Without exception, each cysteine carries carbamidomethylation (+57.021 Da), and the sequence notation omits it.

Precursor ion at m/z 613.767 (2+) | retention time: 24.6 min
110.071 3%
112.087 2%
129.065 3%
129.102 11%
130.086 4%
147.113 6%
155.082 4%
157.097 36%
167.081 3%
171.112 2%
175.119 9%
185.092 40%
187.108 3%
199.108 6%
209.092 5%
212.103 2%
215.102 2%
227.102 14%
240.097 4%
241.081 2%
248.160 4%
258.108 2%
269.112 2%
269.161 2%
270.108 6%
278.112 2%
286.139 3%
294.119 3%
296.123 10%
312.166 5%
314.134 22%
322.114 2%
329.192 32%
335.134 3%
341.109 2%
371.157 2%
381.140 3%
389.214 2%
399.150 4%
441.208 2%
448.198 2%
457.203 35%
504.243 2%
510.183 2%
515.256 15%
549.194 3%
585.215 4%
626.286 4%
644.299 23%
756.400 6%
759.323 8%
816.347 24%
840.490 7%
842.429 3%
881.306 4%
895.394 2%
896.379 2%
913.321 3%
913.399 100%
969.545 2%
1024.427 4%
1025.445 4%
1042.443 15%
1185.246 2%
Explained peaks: 175.12 = y_1, 329.19 = y_3, 515.26 = y_5, 644.30 = y_6, 759.32 = y_7, 816.35 = y_8, 913.40 = y_9, 457.20 = y_9(2+), 1042.44 = y_10, 185.09 = b_2, 314.13 = b_3, 312.17 = y_3-NH3, 441.21 = y_4-NH3, 626.29 = y_6-H2O, 371.16 = y_7-H2O(2+), 895.39 = y_9-H2O, 896.38 = y_9-NH3, 448.20 = y_9-H2O(2+), 1024.43 = y_10-H2O, 167.08 = b_2-H2O, 296.12 = b_3-H2O, 157.10 = a_2, 286.14 = a_3, 155.08 = PG internal, 199.11 = PE-CO internal, 209.09 = PE-H2O internal, 227.10 = PE internal, 270.11 = PGD internal, 399.15 = EPGD internal, 585.22 = PGDEGE internal, 112.09 = imm(R-NH3)
ID: SPEPGDEGEPGR
P(correct): 99%
Mods: none
Formula: C49H75N15O22
Share of listed intensity explained: 81%
Organism: Homo sapiens
Order not shown by the fragments: S1-P2, G8-E9, P10-G11

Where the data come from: The sample was taken from Homo sapiens. The data were collected using HCD fragmentation.